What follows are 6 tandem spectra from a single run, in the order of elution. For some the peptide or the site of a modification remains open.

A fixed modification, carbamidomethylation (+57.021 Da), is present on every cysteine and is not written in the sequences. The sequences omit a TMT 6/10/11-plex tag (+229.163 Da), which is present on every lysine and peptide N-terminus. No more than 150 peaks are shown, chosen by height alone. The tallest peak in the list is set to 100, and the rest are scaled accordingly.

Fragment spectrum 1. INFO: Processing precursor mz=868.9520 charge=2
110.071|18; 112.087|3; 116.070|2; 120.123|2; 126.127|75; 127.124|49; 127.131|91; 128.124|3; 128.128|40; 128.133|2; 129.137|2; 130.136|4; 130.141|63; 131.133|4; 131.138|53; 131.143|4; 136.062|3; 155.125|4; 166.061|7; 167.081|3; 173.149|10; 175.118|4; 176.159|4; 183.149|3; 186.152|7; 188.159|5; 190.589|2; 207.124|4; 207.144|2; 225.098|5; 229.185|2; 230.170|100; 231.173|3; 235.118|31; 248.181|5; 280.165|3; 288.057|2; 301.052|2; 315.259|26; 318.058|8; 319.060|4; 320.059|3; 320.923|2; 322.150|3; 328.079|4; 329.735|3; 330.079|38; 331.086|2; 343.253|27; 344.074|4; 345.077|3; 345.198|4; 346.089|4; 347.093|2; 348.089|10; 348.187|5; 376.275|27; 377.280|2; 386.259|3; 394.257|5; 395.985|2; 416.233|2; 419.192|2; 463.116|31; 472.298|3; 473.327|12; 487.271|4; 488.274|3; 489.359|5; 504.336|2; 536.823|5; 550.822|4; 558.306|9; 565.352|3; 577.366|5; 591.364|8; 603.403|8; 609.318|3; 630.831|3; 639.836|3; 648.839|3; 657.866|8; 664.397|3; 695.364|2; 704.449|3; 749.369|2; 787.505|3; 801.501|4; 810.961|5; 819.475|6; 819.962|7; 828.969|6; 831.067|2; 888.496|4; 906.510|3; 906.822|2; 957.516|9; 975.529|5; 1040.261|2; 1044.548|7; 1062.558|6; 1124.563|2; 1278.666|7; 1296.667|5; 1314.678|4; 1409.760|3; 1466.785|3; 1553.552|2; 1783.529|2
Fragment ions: 110.07 (H immonium); 126.13 (reporter ion); 127.12 (reporter ion); 127.13 (reporter ion); 128.12 (reporter ion); 128.13 (reporter ion); 128.13 (reporter ion); 129.14 (reporter ion); 130.14 (reporter ion); 130.14 (reporter ion); 131.13 (reporter ion); 131.14 (reporter ion); 131.14 (reporter ion); 230.17 (whole tag); 231.17 (whole tag M+1); 315.26 (a1); 322.15 (internal-PHS); 343.25 (b1); 376.28 (y1); 377.28 (y1 M+1); 489.36 (y2); 577.37 (b3); 603.40 (y3); 648.84 (y10-98^2+); 664.40 (b4); 819.48 (y5); 819.96 (precursor-98^2+); 888.50 (y6-18); 906.51 (y6); 975.53 (y7-98); 1062.56 (y8-98); 1296.67 (y10-98)
Top candidate: LPHSS[Phospho]SSENIK, good, 85%; else LPHSSS[Phospho]SENIK, speculative, 15%
The fragments leave the site open.
Modifications: phosphorylation on S5
Chemical formula: C66[13C]8H124N17[15N]2O26P
Error: -1.0 ppm
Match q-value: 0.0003
Taxon: Homo sapiens
Neutral mass: 1735.889 Da

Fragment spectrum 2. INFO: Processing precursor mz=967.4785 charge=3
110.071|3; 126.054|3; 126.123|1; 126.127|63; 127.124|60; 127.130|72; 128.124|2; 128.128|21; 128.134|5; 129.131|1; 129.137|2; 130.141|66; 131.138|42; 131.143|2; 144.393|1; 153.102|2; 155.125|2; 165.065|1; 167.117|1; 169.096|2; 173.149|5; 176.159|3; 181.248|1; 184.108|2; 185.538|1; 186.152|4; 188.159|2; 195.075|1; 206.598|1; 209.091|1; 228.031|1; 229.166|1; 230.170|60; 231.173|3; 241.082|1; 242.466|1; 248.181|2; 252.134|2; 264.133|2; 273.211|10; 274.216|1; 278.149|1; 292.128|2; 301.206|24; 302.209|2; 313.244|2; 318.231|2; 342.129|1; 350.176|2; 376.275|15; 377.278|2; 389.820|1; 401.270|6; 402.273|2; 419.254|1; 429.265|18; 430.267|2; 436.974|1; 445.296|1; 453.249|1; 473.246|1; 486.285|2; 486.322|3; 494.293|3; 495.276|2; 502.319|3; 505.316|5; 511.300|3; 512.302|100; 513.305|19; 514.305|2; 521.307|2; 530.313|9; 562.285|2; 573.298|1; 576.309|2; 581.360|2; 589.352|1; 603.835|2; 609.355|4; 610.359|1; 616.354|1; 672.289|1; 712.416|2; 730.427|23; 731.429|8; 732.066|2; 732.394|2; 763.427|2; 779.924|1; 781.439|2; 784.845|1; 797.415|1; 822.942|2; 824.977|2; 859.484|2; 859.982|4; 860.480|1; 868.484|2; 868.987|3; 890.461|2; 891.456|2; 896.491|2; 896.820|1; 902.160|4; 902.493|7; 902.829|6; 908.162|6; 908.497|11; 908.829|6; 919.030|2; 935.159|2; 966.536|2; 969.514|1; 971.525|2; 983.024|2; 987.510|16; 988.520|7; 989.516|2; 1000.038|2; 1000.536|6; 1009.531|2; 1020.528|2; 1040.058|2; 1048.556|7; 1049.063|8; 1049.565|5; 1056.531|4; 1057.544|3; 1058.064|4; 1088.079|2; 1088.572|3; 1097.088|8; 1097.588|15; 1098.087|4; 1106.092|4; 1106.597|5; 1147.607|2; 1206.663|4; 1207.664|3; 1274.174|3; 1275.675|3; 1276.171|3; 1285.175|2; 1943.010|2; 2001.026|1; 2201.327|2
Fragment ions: 126.12 (reporter ion); 126.13 (reporter ion); 127.12 (reporter ion); 127.13 (reporter ion); 128.12 (reporter ion); 128.13 (reporter ion); 128.13 (reporter ion); 129.13 (reporter ion); 129.14 (reporter ion); 130.14 (reporter ion); 131.14 (reporter ion); 131.14 (reporter ion); 230.17 (whole tag); 231.17 (whole tag M+1); 252.13 (internal-PPG); 273.21 (a1); 274.22 (a1 M+1); 301.21 (b1); 302.21 (b1 M+1); 376.28 (y1); 377.28 (y1 M+1); 401.27 (a2); 402.27 (a2 M+1); 429.27 (b2); 430.27 (b2 M+1); 445.30 (internal-SK); 502.32 (internal-GSK); 505.32 (y2); 512.30 (b3-98); 513.31 (b3-98 M+1); 514.31 (b3-98 M+2); 589.35 (internal-SGSK); 609.36 (b4-98); 610.36 (b4-98 M+1); 616.35 (y3-17); 712.42 (y4-18); 730.43 (y4); 731.43 (y4 M+1); 763.43 (b6-98); 822.94 (y11-98^2+); 824.98 (b13-98^2+); 890.46 (y5); 971.53 (y14-98^2+); 987.51 (y6); 988.52 (y6 M+1); 989.52 (y6 M+2); 1000.04 (y15-98^2+); 1048.56 (y16-98^2+); 1049.06 (y16-98^2+ M+1); 1049.57 (y16-98^2+ M+2); 1056.53 (y7-98); 1057.54 (y7-98 M+1); 1097.09 (y17-98^2+); 1097.59 (y17-98^2+ M+1); 1098.09 (y17-98^2+ M+2)
Top candidate: AQT[Phospho]PPGPSLSGSKS[Phospho]PCPQEK, good, 90%
Modifications: phosphorylation on T3 and phosphorylation on S14
Chemical formula: C110[13C]12H203N28[15N]3O43P2S
Error: -0.8 ppm
Taxon: Homo sapiens
Neutral mass: 2899.414 Da

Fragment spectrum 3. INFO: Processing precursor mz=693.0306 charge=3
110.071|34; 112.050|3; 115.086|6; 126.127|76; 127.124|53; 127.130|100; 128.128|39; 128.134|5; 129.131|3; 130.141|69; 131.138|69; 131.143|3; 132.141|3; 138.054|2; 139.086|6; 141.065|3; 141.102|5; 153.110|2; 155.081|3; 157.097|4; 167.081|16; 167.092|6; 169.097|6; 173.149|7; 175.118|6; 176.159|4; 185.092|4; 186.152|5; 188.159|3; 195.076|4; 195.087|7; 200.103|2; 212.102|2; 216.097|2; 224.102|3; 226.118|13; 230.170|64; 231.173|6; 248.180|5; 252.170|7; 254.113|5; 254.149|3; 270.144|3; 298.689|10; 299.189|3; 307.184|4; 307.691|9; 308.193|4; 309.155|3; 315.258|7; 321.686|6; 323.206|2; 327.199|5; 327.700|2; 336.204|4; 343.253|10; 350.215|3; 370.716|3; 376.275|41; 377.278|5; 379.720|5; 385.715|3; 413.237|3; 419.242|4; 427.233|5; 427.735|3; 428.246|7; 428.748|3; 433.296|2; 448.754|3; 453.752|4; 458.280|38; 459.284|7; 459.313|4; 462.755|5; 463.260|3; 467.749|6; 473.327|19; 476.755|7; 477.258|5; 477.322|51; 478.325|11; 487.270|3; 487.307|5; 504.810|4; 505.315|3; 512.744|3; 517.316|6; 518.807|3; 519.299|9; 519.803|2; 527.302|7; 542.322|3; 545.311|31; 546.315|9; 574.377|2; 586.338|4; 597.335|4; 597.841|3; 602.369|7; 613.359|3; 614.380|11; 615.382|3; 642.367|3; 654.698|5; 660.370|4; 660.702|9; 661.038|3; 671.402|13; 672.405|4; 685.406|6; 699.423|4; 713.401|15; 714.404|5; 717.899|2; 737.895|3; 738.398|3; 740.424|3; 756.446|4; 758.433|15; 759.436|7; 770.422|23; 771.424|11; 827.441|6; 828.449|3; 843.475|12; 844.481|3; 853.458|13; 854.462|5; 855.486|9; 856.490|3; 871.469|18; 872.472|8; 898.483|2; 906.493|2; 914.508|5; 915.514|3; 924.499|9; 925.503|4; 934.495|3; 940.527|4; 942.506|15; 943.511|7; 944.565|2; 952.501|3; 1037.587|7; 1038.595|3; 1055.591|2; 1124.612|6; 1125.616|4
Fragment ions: 110.07 (H immonium); 126.13 (reporter ion); 127.12 (reporter ion); 127.13 (reporter ion); 128.13 (reporter ion); 128.13 (reporter ion); 129.13 (reporter ion); 130.14 (reporter ion); 131.14 (reporter ion); 131.14 (reporter ion); 132.14 (reporter ion M+1); 141.10 (internal-PA-28); 157.10 (internal-SP-28); 167.08 (internal-SP-18); 167.09 (internal-GH-28); 169.10 (internal-PA); 185.09 (internal-SP); 195.09 (internal-GH); 226.12 (internal-PAG); 230.17 (whole tag); 231.17 (whole tag M+1); 298.69 (y3-18^2+); 299.19 (y3-18^2+ M+1); 307.69 (y3^2+); 308.19 (y3^2+ M+1); 315.26 (a1); 327.20 (y4-18^2+); 327.70 (y4-18^2+ M+1); 336.20 (y4^2+); 343.25 (b1); 370.72 (y5-18^2+); 376.28 (y1); 377.28 (y1 M+1); 379.72 (y5^2+); 419.24 (y6-18^2+); 428.25 (y6^2+); 428.75 (y6^2+ M+1); 458.28 (b2); 459.28 (b2 M+1); 459.31 (y2-18); 462.76 (y7-98^2+); 463.26 (y7-98^2+ M+1); 477.32 (y2); 478.33 (y2 M+1); 517.32 (a3); 519.30 (y8-98^2+); 519.80 (y8-98^2+ M+1); 527.30 (b3-18); 545.31 (b3); 546.32 (b3 M+1); 614.38 (y3); 615.38 (y3 M+1); 642.37 (b4); 660.37 (precursor-98^3+); 660.70 (precursor-98^3+ M+1); 661.04 (precursor-98^3+ M+2); 671.40 (y4); 672.41 (y4 M+1); 685.41 (a5); 713.40 (b5); 714.40 (b5 M+1); 717.90 (y13-98^2+); 740.42 (y5-18); 758.43 (y5); 759.44 (y5 M+1); 770.42 (b6); 771.42 (b6 M+1); 843.48 (a7); 844.48 (a7 M+1); 853.46 (b7-18); 854.46 (b7-18 M+1); 855.49 (y6); 856.49 (y6 M+1); 871.47 (b7); 872.47 (b7 M+1); 914.51 (a8); 915.51 (a8 M+1); 924.50 (b8-18); 925.50 (b8-18 M+1); 942.51 (b8); 943.51 (b8 M+1); 1037.59 (b9-18); 1038.60 (b9-18 M+1); 1055.59 (b9); 1124.61 (b10-98); 1125.62 (b10-98 M+1)
Top candidate: LDSPAGTALS[Phospho]PSGHTK, firm, 99%
Modifications: phosphorylation on S10
Chemical formula: C81[13C]8H148N21[15N]2O31P
Error: +2.0 ppm
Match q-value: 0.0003
Taxon: Homo sapiens
Neutral mass: 2076.070 Da

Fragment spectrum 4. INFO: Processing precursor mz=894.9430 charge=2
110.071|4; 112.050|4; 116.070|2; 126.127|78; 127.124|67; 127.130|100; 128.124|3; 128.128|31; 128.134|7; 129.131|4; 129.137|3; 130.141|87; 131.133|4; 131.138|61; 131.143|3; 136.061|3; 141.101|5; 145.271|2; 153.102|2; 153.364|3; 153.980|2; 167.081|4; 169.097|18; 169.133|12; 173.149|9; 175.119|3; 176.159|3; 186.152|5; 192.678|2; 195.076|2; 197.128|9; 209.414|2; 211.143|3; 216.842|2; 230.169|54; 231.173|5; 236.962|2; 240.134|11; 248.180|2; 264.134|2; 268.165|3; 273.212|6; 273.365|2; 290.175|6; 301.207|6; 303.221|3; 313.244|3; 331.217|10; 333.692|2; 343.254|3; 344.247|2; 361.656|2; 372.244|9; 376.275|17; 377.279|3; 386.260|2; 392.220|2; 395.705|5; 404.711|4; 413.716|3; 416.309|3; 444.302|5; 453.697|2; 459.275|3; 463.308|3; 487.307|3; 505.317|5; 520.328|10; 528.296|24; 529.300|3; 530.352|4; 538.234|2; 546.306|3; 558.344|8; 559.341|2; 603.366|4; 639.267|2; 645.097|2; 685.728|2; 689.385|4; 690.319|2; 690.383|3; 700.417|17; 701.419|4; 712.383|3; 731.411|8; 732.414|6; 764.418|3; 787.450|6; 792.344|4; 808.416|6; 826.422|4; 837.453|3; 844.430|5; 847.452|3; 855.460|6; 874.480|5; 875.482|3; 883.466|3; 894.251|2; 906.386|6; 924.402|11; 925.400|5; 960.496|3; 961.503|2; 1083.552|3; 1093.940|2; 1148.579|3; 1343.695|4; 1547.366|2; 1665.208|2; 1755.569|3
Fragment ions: 126.13 (reporter ion); 127.12 (reporter ion); 127.13 (reporter ion); 128.12 (reporter ion); 128.13 (reporter ion); 128.13 (reporter ion); 129.13 (reporter ion); 129.14 (reporter ion); 130.14 (reporter ion); 131.13 (reporter ion); 131.14 (reporter ion); 131.14 (reporter ion); 230.17 (whole tag); 231.17 (whole tag M+1); 303.22 (a1); 331.22 (b1); 376.28 (y1); 377.28 (y1 M+1); 416.31 (a2); 444.30 (b2); 487.31 (y2-18); 505.32 (y2); 530.35 (a3); 558.34 (b3); 689.39 (b4); 690.38 (b4 M+1); 731.41 (y4); 732.41 (y4 M+1); 960.50 (b7-98); 961.50 (b7-98 M+1)
Top candidate: TLNMTTS[Phospho]PEEK, tentative, 60%; else TLNMT[Phospho]TSPEEK, speculative, 25%; else TLNMTT[Phospho]SPEEK, speculative, 15%
The fragments leave the site open.
Taxon: Homo sapiens
Neutral mass: 1787.871 Da

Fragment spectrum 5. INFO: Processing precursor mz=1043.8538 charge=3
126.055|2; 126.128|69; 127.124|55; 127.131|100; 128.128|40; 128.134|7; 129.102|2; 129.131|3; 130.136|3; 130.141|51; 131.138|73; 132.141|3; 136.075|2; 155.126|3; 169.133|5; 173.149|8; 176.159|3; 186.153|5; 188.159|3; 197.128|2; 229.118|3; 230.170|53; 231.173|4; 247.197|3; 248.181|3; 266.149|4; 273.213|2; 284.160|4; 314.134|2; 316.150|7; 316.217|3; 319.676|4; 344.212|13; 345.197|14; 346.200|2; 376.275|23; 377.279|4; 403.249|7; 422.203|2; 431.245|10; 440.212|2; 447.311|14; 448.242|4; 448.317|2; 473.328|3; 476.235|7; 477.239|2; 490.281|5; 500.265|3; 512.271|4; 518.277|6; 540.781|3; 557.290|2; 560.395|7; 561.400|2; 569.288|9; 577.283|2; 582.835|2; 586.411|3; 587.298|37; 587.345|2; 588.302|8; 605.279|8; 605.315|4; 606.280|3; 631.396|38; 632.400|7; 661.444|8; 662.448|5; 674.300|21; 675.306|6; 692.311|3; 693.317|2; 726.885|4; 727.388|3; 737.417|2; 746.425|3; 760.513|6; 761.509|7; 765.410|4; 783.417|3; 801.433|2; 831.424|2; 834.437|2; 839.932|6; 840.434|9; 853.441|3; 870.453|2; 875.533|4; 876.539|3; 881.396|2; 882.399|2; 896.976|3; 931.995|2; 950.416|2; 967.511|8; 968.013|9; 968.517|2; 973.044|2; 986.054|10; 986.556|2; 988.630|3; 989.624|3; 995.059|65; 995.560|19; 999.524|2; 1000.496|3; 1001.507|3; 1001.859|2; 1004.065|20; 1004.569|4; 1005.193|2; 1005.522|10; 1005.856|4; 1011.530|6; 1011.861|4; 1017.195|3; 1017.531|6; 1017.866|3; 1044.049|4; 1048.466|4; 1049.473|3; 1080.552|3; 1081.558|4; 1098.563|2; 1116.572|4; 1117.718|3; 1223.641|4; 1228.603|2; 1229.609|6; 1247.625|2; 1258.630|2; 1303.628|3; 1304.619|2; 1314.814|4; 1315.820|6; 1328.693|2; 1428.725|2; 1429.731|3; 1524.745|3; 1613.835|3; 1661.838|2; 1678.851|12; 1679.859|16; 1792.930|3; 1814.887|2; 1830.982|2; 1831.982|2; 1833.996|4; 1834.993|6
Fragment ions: 126.13 (reporter ion); 127.12 (reporter ion); 127.13 (reporter ion); 128.13 (reporter ion); 128.13 (reporter ion); 129.13 (reporter ion); 130.14 (reporter ion); 130.14 (reporter ion); 131.14 (reporter ion); 132.14 (reporter ion M+1); 136.08 (Y immonium); 230.17 (whole tag); 231.17 (whole tag M+1); 266.15 (internal-PVS-18); 284.16 (internal-PVS); 314.13 (internal-PES); 316.15 (internal-SLD); 316.22 (a1); 344.21 (b1); 376.28 (y1); 377.28 (y1 M+1); 403.25 (a2); 431.25 (b2); 447.31 (y2); 448.32 (y2 M+1); 490.28 (a3); 500.27 (b3-18); 512.27 (internal-PVSLD); 518.28 (b3); 582.84 (y8^2+); 587.30 (b4-98); 588.30 (b4-98 M+1); 631.40 (y4); 632.40 (y4 M+1); 726.89 (y11^2+); 727.39 (y11^2+ M+1); 746.43 (y5); 783.42 (b6-98); 831.42 (y13-17^2+); 839.93 (y13^2+); 840.43 (y13^2+ M+1); 870.45 (b7-98); 881.40 (b6); 882.40 (b6 M+1); 932.00 (y15^2+); 950.42 (b7-18); 967.51 (y16^2+); 968.01 (y16^2+ M+1); 968.52 (y16^2+ M+2); 1081.56 (y18^2+); 1098.56 (b9-98); 1116.57 (y19-17^2+); 1661.84 (y13-17); 1678.85 (y13); 1679.86 (y13 M+1)
Top candidate: NSSS[Phospho]PVSLDAALPESSNVYRDPSAK, good, 90%; else NSSSPVS[Phospho]LDAALPESSNVYRDPSAK, speculative, 10%
The fragments leave the site open.
Modifications: phosphorylation on S4
Chemical formula: C125[13C]8H216N33[15N]2O49P
Error: -1.2 ppm
Taxon: Homo sapiens
Neutral mass: 3128.540 Da

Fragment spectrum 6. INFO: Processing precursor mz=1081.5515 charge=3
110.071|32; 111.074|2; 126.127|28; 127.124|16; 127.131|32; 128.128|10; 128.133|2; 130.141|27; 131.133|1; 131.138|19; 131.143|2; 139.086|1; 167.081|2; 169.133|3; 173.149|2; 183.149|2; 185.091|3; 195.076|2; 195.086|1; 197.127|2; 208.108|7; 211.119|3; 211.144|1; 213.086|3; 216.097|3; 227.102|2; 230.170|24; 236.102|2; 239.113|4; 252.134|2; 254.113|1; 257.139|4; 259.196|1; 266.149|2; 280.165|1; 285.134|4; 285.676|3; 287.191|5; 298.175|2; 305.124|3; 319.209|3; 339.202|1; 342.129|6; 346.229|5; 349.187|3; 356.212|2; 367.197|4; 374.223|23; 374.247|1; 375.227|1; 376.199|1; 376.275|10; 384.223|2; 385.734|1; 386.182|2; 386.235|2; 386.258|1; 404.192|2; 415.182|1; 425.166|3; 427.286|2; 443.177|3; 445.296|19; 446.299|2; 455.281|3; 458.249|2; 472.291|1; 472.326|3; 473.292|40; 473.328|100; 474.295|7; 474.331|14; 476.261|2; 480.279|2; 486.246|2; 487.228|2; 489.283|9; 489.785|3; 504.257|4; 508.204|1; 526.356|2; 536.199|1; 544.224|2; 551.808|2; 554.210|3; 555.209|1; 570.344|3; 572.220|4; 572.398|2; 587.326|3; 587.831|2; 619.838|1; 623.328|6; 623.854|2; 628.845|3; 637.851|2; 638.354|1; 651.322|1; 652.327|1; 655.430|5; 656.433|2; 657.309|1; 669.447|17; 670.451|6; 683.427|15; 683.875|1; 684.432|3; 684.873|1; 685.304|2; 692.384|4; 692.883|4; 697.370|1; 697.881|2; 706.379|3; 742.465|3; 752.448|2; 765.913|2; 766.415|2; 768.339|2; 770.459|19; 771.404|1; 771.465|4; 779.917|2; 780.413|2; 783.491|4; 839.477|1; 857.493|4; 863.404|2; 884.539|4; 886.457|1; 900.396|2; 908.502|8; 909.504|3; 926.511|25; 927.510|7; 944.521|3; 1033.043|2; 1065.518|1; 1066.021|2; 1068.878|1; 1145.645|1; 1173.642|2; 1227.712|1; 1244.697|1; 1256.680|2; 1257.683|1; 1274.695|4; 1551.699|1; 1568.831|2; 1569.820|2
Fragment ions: 110.07 (H immonium); 111.07 (H immonium M+1); 126.13 (reporter ion); 127.12 (reporter ion); 127.13 (reporter ion); 128.13 (reporter ion); 128.13 (reporter ion); 130.14 (reporter ion); 131.13 (reporter ion); 131.14 (reporter ion); 131.14 (reporter ion); 167.08 (internal-SP-18); 169.13 (internal-VP-28); 183.15 (internal-PL-28); 185.09 (internal-SP); 197.13 (internal-VP); 211.14 (internal-PL); 213.09 (internal-PD); 216.10 (internal-TN); 230.17 (whole tag); 257.14 (internal-HF-28); 259.20 (a1); 266.15 (internal-PPA); 280.17 (internal-PLS-18); 285.13 (internal-HF); 287.19 (b1); 298.18 (internal-PLS); 342.13 (internal-PDE); 346.23 (a2); 356.21 (b2-18); 374.22 (b2); 375.23 (b2 M+1); 376.28 (y1); 443.18 (internal-PDET); 445.30 (a3); 446.30 (a3 M+1); 455.28 (b3-18); 473.29 (b3); 473.33 (y2); 474.30 (b3 M+1); 474.33 (y2 M+1); 570.34 (b4); 572.22 (internal-PDETE); 572.40 (y3); 655.43 (a5); 656.43 (a5 M+1); 669.45 (y4); 670.45 (y4 M+1); 683.43 (b5); 684.43 (b5 M+1); 685.30 (internal-PDETEI); 742.47 (a6); 752.45 (b6-18); 770.46 (b6); 771.47 (b6 M+1); 783.49 (y5); 839.48 (b7-18); 857.49 (b7); 884.54 (y6); 926.51 (b8-18); 927.51 (b8-18 M+1); 944.52 (b8); 1227.71 (y9); 1568.83 (y12)
Top candidate: GSVPLSSSPPAT[Phospho]HFPDETEITNPVPK, tentative, 50%; else GSVPLSSS[Phospho]PPATHFPDETEITNPVPK, speculative, 35%; else GSVPLSSSPPATHFPDET[Phospho]EITNPVPK, speculative, 10%
The fragments leave the site open.
Taxon: Homo sapiens
Neutral mass: 3241.633 Da

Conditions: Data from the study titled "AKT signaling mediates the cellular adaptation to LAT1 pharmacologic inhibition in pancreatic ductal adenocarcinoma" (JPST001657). Species: Homo sapiens. The study asks how pancreatic cancer cells adapt to pharmacologic inhibition of the amino acid transporter LAT1. MIA PaCa-2 cells were treated with the LAT1 inhibitor JPH203, and a second experiment combined it with the AKT inhibitor MK-2206. Each experiment is one TMT-multiplexed set: the phosphoproteomics set was enriched by IMAC and run as several fractions, and the combination set was run as two runs. The sample was digested using trypsin. The experiment used Q Exactive as its mass spectrometer.